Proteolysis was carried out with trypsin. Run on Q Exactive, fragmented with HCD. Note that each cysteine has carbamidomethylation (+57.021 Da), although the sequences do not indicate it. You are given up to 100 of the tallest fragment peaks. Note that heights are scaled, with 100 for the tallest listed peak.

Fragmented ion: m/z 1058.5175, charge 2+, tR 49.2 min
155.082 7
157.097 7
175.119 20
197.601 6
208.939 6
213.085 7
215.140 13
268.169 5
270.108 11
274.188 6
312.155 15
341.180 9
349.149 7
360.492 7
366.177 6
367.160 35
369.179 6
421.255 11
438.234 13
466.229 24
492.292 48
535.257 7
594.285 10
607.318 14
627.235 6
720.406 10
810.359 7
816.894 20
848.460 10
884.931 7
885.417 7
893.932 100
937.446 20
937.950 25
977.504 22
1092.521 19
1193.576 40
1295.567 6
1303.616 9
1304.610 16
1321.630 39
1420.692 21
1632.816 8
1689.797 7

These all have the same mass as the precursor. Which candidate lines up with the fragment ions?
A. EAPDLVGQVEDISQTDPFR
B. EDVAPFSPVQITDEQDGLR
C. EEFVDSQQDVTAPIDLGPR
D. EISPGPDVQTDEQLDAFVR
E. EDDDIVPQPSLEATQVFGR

It is D, EISPGPDVQTDEQLDAFVR. Number of matched b and y ions: 1 for A, 1 for B, 1 for C, 16 for D and 1 for E.

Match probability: 99%
Fragment ions:
mz,ion
893.932,y(16)++
492.292,y(4)
1193.576,y(10)
1321.630,y(11)
367.160,internal PGPD
937.950,y(17)++ isotope
466.229,b(5)-H2O
977.504,y(8)
1420.692,y(12)
175.119,y(1)
816.894,y(14)++
937.446,y(17)++
1092.521,y(9)
1304.610,y(11)-NH3
312.155,b(3)-H2O
607.318,y(5)
215.140,a(2)
270.108,internal GPD
421.255,y(3)
594.285,internal PGPDVQ
720.406,y(6)
848.460,y(7)
1303.616,y(11)-H2O
213.085,internal PD
884.931,y(16)-H2O++
885.417,y(16)-NH3++
155.082,internal PG
1689.797,y(15)
274.188,y(2)
369.179,internal GPDV